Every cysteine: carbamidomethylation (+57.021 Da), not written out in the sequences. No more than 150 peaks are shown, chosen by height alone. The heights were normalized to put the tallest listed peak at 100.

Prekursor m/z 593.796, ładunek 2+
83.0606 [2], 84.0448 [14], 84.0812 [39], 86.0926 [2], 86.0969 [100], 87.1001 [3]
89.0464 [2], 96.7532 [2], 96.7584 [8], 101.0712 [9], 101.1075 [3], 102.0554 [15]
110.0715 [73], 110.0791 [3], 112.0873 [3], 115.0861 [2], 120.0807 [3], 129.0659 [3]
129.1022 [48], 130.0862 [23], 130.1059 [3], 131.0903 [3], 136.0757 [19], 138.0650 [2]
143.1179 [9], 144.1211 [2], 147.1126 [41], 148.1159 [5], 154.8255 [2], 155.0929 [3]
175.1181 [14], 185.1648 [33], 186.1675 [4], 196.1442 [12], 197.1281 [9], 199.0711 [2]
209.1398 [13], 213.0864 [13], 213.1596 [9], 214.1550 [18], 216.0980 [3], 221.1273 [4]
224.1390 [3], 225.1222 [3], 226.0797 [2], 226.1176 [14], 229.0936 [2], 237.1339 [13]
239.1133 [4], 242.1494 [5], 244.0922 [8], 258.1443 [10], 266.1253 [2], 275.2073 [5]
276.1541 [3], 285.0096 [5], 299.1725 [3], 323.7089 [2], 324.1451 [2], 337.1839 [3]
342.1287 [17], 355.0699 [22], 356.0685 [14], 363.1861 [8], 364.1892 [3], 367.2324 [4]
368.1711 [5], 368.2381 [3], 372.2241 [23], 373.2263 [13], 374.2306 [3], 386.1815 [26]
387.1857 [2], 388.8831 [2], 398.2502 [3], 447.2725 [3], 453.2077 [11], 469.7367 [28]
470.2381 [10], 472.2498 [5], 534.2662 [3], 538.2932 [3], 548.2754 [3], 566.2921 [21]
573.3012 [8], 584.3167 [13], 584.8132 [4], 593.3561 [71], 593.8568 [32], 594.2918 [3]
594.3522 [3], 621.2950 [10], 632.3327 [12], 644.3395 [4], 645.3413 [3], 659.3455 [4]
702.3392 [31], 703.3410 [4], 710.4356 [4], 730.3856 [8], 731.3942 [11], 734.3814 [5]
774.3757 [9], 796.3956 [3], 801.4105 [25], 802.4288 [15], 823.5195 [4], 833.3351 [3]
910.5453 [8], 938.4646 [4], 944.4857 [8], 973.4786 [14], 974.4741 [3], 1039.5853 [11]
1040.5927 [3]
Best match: TFHVETPAER
Certainty: confident, 99%
Lower-ranked matches: none
Calculated monoisotopic mass: 1185.5778 Da; Explained intensity: 22%; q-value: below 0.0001; From protein: non-specific serine/threonine protein kinase (TRIADDRAFT_51134, B3SCA2)
Fragment ions: {"84.0448": "imm(E-H2O)", "102.0554": "imm(E)", "110.0715": "imm(H)", "112.0873": "imm(R-NH3)", "120.0807": "imm(F)", "175.1181": "y1", "221.1273": "a2", "368.1711": "b3-H2O", "386.1815": "b3", "387.1857": "b3 13C", "469.7367": "y8 2+", "470.2381": "y8 2+ 13C", "472.2498": "y4", "534.2662": "y9-H2O 2+", "573.3012": "y5", "702.3392": "y6", "703.3410": "y6 13C", "801.4105": "y7", "938.4646": "y8"}

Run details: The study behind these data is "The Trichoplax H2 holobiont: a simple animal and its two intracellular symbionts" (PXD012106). Sample source (organism): Trichoplax sp. H2. Experimental condition: material: whole animals. Peptides were produced with trypsin as the protease. Which instrument and fragmentation? Q Exactive and HCD.